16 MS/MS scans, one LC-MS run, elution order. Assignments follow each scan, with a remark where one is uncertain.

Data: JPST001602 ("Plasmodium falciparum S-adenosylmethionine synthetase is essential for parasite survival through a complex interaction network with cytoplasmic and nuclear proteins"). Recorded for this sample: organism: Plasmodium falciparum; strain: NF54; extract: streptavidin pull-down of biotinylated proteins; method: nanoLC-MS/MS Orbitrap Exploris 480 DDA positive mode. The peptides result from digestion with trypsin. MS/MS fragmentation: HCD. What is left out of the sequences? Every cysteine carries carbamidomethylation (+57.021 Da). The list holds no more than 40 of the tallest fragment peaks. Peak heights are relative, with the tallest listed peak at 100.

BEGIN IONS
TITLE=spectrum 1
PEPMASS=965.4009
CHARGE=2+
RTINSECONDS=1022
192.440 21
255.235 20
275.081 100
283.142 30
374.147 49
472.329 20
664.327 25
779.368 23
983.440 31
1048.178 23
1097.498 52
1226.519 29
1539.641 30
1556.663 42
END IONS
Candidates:
- NCVDTNENGFDNNTSTK, 0.90
Modified residues: only the fixed ones; Elemental formula: C75H116N24O34S; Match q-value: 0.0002; Stretches of unproven order: N1-C2, D4-N6, G9-F10, N12-K17
Annotation: b2 at 275.081, b3 at 374.147, y6 at 664.327, y7 at 779.368, y9 at 983.440, y10 at 1097.498, y11 at 1226.519, y14-NH3 at 1539.641, y14 at 1556.663

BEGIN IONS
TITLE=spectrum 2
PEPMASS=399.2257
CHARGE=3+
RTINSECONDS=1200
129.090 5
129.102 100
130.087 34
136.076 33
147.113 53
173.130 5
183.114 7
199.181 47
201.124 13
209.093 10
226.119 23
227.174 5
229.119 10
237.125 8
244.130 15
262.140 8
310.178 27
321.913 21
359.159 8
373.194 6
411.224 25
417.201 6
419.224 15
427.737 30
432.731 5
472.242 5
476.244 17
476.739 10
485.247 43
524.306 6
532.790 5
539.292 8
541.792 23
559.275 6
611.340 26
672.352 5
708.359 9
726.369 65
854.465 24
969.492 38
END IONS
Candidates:
- IIDKDSLTYK, 0.99
Modified residues: none; Elemental formula: C54H90N12O18; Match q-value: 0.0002; Stretches of unproven order: none
Annotation: y1-H2O at 129.102, y1-NH3 at 130.087, imm(Y) at 136.076, y1 at 147.113, int(SL-CO) at 173.130, int(SL-H2O) at 183.114, a2 at 199.181, int(SL) at 201.124, b2 at 227.174, int(ID) at 229.119, int(DK) at 244.130, y2 at 310.178, int(DKD) at 359.159, y3 at 411.224, int(DSLT) at 417.201, y7-NH3++ at 419.224, y7++ at 427.737, int(IDKD) at 472.242, y8-H2O++ at 476.244, y8-NH3++ at 476.739, y8++ at 485.247, y4 at 524.306, y9-H2O++ at 532.790, y9++ at 541.792, y5 at 611.340, b6 at 672.352, y6-H2O at 708.359, y6 at 726.369, y7 at 854.465, y8 at 969.492

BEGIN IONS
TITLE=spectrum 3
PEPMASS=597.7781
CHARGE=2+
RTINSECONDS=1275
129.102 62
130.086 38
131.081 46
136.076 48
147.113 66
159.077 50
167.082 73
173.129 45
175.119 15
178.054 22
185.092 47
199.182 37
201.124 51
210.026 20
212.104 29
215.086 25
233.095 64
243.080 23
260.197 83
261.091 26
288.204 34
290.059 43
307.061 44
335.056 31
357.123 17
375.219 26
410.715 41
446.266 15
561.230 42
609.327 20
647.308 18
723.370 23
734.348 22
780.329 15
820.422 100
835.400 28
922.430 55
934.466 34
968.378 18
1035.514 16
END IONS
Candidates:
- EMNPNYADIK, 0.99
Modified residues: none; Elemental formula: C51H79N13O18S; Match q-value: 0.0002; Stretches of unproven order: E1-M2, A7-D8
Annotation: y1-H2O at 129.102, y1-NH3 at 130.086, imm(Y) at 136.076, y1 at 147.113, int(NP) at 212.104, a2 at 233.095, b2-H2O at 243.080, y2 at 260.197, b2 at 261.091, b3-H2O at 357.123, y7++ at 410.715, y4 at 446.266, int(PNYAD) at 561.230, y5 at 609.327, y6 at 723.370, y7 at 820.422, y8 at 934.466

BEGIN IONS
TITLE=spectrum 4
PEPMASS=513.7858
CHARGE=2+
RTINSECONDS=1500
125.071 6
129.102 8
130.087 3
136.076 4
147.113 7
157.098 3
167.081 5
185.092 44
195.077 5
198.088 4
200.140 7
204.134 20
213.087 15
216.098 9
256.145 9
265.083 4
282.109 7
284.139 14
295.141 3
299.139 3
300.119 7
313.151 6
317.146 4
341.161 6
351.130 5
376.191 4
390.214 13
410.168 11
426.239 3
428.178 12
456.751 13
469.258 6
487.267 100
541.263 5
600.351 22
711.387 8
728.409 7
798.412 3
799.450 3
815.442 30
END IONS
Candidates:
- NIIVYNYK, 0.90
Modified residues: none; Elemental formula: C49H75N11O13; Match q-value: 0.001; Stretches of unproven order: N1-I2, I3-Y7
Annotation: y1-H2O at 129.102, y1-NH3 at 130.087, imm(Y) at 136.076, y1 at 147.113, a2 at 200.140, y6 at 799.450

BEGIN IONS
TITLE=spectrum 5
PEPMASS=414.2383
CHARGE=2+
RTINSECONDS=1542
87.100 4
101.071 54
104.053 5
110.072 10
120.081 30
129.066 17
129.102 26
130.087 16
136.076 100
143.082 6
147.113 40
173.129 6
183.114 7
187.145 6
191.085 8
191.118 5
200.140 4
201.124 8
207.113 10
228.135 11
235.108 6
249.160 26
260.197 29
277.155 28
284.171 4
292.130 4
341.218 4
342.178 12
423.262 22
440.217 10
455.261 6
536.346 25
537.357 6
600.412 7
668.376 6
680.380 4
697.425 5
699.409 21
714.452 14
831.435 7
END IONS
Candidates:
- GAYLYLK, 0.99
Modified residues: none; Elemental formula: C41H62N8O10; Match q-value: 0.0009; Stretches of unproven order: G1-A2
Annotation: a2 at 101.071, b2 at 129.066, y1-H2O at 129.102, y1-NH3 at 130.087, imm(Y) at 136.076, y1 at 147.113, int(AY-CO) at 207.113, int(AY) at 235.108, int(YL-CO) at 249.160, y2 at 260.197, int(YL) at 277.155, b3 at 292.130, y3 at 423.262, int(YLY) at 440.217, y4 at 536.346, y5 at 699.409

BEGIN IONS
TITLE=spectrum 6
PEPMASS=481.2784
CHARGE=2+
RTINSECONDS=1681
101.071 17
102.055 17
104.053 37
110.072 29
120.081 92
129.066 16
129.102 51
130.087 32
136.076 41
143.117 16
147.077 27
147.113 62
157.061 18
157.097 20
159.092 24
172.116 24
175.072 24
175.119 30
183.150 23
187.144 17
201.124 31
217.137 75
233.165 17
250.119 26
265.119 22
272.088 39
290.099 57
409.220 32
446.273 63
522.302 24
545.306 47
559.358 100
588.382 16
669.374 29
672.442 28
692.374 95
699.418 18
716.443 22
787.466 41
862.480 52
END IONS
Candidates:
- VGIFGNNIK, 0.99
Modified residues: none; Elemental formula: C44H72N12O12; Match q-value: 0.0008; Stretches of unproven order: G5-I8
Annotation: imm(F) at 120.081, a2 at 129.102, y1-NH3 at 130.087, y1 at 147.113, b2 at 157.097, y5 at 545.306, y6 at 692.374, y8 at 862.480

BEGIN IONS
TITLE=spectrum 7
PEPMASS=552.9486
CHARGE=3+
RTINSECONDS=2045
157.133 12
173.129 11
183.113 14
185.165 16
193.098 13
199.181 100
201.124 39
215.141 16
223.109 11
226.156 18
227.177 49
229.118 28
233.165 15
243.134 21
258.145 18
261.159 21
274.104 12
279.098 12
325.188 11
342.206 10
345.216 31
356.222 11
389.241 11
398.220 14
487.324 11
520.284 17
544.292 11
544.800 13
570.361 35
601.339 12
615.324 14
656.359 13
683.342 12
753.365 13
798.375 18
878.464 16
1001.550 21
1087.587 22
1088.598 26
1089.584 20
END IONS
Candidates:
- KLNFENLDYMLEK, 0.90
Modified residues: none; Elemental formula: C75H117N17O23S; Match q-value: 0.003; Stretches of unproven order: K1-N3, F4-L7, L11-K13
Annotation: y2-H2O at 258.145, b3 at 356.222, y3 at 389.241, y4 at 520.284, b5-NH3 at 615.324, y5 at 683.342, y6 at 798.375

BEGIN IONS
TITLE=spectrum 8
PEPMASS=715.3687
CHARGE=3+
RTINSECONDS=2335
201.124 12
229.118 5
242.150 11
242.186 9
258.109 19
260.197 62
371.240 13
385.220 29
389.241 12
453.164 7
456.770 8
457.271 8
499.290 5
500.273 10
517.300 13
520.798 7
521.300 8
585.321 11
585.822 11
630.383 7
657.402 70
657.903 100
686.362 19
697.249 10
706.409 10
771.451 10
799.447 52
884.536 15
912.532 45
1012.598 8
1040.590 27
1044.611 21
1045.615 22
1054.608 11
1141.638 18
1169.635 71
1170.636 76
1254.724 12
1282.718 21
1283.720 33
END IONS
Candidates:
- EIEKENILDNFINVYYK, 0.60
- none of these, 0.40
Annotation: b4 at 500.273, y5 at 686.362, y6 at 799.447

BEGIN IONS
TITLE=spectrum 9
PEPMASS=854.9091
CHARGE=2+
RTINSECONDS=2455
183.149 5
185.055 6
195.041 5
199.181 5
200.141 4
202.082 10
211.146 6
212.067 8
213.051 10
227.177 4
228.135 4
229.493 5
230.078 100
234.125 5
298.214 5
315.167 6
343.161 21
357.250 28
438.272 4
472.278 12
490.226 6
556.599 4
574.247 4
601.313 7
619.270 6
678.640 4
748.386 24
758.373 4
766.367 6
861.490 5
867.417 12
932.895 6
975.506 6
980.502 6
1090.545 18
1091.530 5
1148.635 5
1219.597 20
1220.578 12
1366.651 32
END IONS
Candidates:
- DNIFEDNIFEDPLK, 0.99
Modified residues: none; Elemental formula: C77H113N17O27; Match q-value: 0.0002; Stretches of unproven order: D1-N2, N7-I8, P12-K14
Annotation: int(PL-CO) at 183.149, int(NI-CO) at 200.141, a2 at 202.082, int(PL) at 211.146, b2-H2O at 212.067, b2-NH3 at 213.051, int(NI) at 228.135, b2 at 230.078, a3 at 315.167, b3 at 343.161, y3 at 357.250, y4 at 472.278, b4 at 490.226, y5 at 601.313, b5 at 619.270, y6 at 748.386, y8 at 975.506, y9 at 1090.545, y10 at 1219.597, y11 at 1366.651

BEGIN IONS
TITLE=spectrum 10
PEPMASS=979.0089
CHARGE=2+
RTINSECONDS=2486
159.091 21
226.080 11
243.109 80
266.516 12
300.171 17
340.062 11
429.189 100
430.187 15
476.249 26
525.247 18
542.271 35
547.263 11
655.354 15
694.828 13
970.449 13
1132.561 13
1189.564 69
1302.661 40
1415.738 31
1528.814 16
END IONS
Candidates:
- NQWILIGDVIDDVNTNK, 0.90
Modified residues: none; Elemental formula: C86H137N23O29; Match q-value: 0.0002; Stretches of unproven order: N1-Q2, D8-V13, N14-K17
Annotation: imm(W) at 159.091, b2-NH3 at 226.080, b2 at 243.109, int(WI) at 300.171, b3 at 429.189, y4 at 476.249, b4-NH3 at 525.247, b4 at 542.271, b5 at 655.354, y10 at 1132.561, y11 at 1189.564, y12 at 1302.661, y13 at 1415.738, y14 at 1528.814

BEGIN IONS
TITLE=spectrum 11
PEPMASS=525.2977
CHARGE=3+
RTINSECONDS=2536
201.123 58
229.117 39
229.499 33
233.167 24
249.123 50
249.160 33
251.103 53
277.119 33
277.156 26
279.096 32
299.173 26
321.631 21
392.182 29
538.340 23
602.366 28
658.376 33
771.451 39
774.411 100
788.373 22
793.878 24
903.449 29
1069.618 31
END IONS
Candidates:
- IDYLANILFHLNK, 0.90
Modified residues: none; Elemental formula: C75H116N18O19; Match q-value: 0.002; Stretches of unproven order: I1-D2, A5-I7, L8-K13
Annotation: a2 at 201.123, b2 at 229.117, int(LAN) at 299.173, b3 at 392.182, y6 at 771.451, y9 at 1069.618

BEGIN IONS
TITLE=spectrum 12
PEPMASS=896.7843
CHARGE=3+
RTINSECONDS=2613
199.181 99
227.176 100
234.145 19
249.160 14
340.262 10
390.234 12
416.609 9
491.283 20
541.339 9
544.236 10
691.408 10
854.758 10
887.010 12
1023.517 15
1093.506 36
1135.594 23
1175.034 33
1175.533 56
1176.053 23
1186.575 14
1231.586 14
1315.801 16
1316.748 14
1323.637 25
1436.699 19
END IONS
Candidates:
- ILIYDNYDEIIHYMSNSITGVSK, 0.99
Modified residues: none; Elemental formula: C121H186N28O39S; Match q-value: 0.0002; Stretches of unproven order: D5-I11, M14-N16, S17-I18, G20-V21, S22-K23
Annotation: a2 at 199.181, b2 at 227.176, y2 at 234.145, b3 at 340.262, y4 at 390.234, y5 at 491.283, y7 at 691.408, y10 at 1023.517, y19++ at 1093.506, y20++ at 1175.034, y20++ M+1 at 1175.533, y11 at 1186.575, y21++ at 1231.586, y12 at 1323.637

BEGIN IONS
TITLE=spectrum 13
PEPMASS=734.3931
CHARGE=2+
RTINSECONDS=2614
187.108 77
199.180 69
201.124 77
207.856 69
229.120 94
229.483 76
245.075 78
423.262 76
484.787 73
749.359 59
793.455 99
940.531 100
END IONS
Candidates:
- LDEGLFGALEYLK, 0.90
Modified residues: none; Elemental formula: C69H106N14O21; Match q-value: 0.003; Stretches of unproven order: L1-D2, E3-L5, G7-E10, Y11-K13
Annotation: a2 at 201.124, b2 at 229.120, int(DE) at 245.075, y3 at 423.262, y7 at 793.455, y8 at 940.531

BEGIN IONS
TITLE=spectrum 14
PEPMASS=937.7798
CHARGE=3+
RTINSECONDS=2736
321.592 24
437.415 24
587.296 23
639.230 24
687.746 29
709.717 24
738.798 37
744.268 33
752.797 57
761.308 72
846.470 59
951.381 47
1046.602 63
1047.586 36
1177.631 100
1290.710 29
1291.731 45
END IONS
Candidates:
- NQHNNDNNNNDNLIMSILNIDMIK, 0.60
- none of these, 0.40
Annotation: b11-NH3++ at 639.230, b13-NH3++ at 752.797, b13++ at 761.308, y7 at 846.470, b8 at 951.381, y9 at 1046.602, y10 at 1177.631, y11 at 1290.710

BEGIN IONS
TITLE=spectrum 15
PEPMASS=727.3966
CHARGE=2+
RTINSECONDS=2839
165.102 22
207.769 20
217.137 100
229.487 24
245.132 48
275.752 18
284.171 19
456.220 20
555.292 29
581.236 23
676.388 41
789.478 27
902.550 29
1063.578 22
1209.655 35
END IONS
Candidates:
- MLFCLLSSLIEK, 0.90
Modified residues: only the fixed ones; Elemental formula: C66H112N14O18S2; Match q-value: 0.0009; Stretches of unproven order: M1-L2, F3-C4, S7-K12
Annotation: a2 at 217.137, b2 at 245.132, y6 at 676.388, y7 at 789.478, y8 at 902.550, y10 at 1209.655

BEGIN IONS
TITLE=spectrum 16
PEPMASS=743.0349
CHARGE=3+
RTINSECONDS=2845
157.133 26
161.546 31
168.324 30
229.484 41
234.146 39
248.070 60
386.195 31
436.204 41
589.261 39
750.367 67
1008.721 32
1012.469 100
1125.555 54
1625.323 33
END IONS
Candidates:
- SCVELISELALDFSNLSDSK, 0.90
Modified residues: only the fixed ones; Elemental formula: C95H155N23O36S; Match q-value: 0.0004; Stretches of unproven order: S1-C2, V3-L5, I6-A10, D12-F13, S14-L16, S17-D18, S19-K20
Annotation: y2 at 234.146, b2 at 248.070, y4 at 436.204, b5 at 589.261, y7 at 750.367, y9 at 1012.469, y10 at 1125.555